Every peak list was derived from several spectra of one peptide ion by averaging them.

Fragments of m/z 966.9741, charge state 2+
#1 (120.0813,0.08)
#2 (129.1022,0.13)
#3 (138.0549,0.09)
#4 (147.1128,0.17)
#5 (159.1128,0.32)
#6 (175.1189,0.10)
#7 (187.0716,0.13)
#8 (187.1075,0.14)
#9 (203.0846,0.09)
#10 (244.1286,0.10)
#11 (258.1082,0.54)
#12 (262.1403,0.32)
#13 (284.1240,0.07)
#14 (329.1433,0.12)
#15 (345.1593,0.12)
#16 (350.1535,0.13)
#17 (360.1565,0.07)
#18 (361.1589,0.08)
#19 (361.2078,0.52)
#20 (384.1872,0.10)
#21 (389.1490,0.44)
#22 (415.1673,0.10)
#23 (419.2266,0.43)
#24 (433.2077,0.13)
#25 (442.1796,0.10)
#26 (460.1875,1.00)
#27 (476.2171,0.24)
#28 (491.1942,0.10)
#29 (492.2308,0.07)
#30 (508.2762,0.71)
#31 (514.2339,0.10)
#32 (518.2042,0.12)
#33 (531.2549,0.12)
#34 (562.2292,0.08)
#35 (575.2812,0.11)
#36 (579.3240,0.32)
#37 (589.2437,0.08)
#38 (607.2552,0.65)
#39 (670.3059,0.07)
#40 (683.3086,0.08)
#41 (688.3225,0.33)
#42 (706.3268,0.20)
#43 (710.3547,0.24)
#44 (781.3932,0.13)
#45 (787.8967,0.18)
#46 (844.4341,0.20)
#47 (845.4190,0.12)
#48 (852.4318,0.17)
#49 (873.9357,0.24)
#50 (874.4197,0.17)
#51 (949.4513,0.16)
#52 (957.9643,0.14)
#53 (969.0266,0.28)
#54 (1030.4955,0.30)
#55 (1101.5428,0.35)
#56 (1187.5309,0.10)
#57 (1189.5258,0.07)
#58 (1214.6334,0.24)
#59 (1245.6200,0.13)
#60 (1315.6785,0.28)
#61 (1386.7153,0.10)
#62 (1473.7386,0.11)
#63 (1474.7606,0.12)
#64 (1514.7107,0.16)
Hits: {"SVGDTSATLAWRPGDSGQK": "99%"}
Share of listed intensity explained: 34%; Bond coverage: 13 of 18
Fragment annotation:
#1 (120.0813,0.08) "unknown"
#2 (129.1022,0.13) "y1-H2O"
#3 (138.0549,0.09) "unknown"
#4 (147.1128,0.17) "y1"
#5 (159.1128,0.32) "a2"
#6 (175.1189,0.10) "unknown"
#7 (187.0716,0.13) "unknown"
#8 (187.1075,0.14) "b2"
#9 (203.0846,0.09) "unknown"
#10 (244.1286,0.10) "b3"
#11 (258.1082,0.54) "unknown"
#12 (262.1403,0.32) "unknown"
#13 (284.1240,0.07) "unknown"
#14 (329.1433,0.12) "unknown"
#15 (345.1593,0.12) "unknown"
#16 (350.1535,0.13) "unknown"
#17 (360.1565,0.07) "unknown"
#18 (361.1589,0.08) "unknown"
#19 (361.2078,0.52) "unknown"
#20 (384.1872,0.10) "unknown"
#21 (389.1490,0.44) "unknown"
#22 (415.1673,0.10) "unknown"
#23 (419.2266,0.43) "y4"
#24 (433.2077,0.13) "unknown"
#25 (442.1796,0.10) "unknown"
#26 (460.1875,1.00) "unknown"
#27 (476.2171,0.24) "unknown"
#28 (491.1942,0.10) "unknown"
#29 (492.2308,0.07) "unknown"
#30 (508.2762,0.71) "unknown"
#31 (514.2339,0.10) "unknown"
#32 (518.2042,0.12) "unknown"
#33 (531.2549,0.12) "unknown"
#34 (562.2292,0.08) "unknown"
#35 (575.2812,0.11) "unknown"
#36 (579.3240,0.32) "unknown"
#37 (589.2437,0.08) "unknown"
#38 (607.2552,0.65) "unknown"
#39 (670.3059,0.07) "y7-H2O"
#40 (683.3086,0.08) "unknown"
#41 (688.3225,0.33) "y7"
#42 (706.3268,0.20) "unknown"
#43 (710.3547,0.24) "unknown"
#44 (781.3932,0.13) "unknown"
#45 (787.8967,0.18) "y15 2+"
#46 (844.4341,0.20) "y8"
#47 (845.4190,0.12) "y16 2+"
#48 (852.4318,0.17) "unknown"
#49 (873.9357,0.24) "y17 2+"
#50 (874.4197,0.17) "unknown"
#51 (949.4513,0.16) "unknown"
#52 (957.9643,0.14) "parent-H2O 2+"
#53 (969.0266,0.28) "unknown"
#54 (1030.4955,0.30) "y9"
#55 (1101.5428,0.35) "y10"
#56 (1187.5309,0.10) "unknown"
#57 (1189.5258,0.07) "unknown"
#58 (1214.6334,0.24) "y11"
#59 (1245.6200,0.13) "b12"
#60 (1315.6785,0.28) "y12"
#61 (1386.7153,0.10) "y13"
#62 (1473.7386,0.11) "y14"
#63 (1474.7606,0.12) "y14 isotope"
#64 (1514.7107,0.16) "b15"

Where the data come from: Taxonomy: Escherichia coli. Fragmentation type: HCD.